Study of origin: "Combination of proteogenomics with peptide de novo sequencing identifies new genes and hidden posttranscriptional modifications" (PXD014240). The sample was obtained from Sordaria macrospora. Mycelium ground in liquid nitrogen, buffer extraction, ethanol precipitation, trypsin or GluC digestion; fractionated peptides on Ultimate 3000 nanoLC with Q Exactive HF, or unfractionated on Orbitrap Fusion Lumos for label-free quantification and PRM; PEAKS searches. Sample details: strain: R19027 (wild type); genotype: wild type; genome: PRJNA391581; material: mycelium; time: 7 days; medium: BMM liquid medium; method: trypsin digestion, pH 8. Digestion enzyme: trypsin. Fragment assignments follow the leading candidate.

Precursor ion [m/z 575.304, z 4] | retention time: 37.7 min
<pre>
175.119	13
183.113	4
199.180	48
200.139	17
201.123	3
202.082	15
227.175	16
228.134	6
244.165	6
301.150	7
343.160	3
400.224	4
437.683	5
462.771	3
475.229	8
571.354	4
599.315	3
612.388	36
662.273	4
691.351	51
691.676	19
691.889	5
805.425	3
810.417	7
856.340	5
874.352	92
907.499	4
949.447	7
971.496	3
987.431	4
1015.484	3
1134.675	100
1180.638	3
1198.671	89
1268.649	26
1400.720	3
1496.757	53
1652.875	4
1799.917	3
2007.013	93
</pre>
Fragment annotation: 175.119 y1 +R, 571.354 y5, 1198.671 y10, 400.224 y10+++, 1400.720 y12 +SD, 691.351 y18+++, 227.175 b2 +IL, 971.496 y8-NH3, 1134.675 y10-CH4SO, 199.180 a2
Candidate peptides:
#1 ILPDRDSTSDPINM[Oxidation]RPVSLR - fairly high, 90%
Chemical formula: C96H164N30O33S | Theoretical neutral mass: 2297.1798 Da | Bonds covered: 5 of 19 | Protein: Uncharacterized protein (SMACR_04934, A0A8S8ZIV3) | Protein positions: 110-129 | Protein's organism: Sordaria macrospora | Stretches of unproven order: P3-T8, S9-D10, P11-R15, P16-L19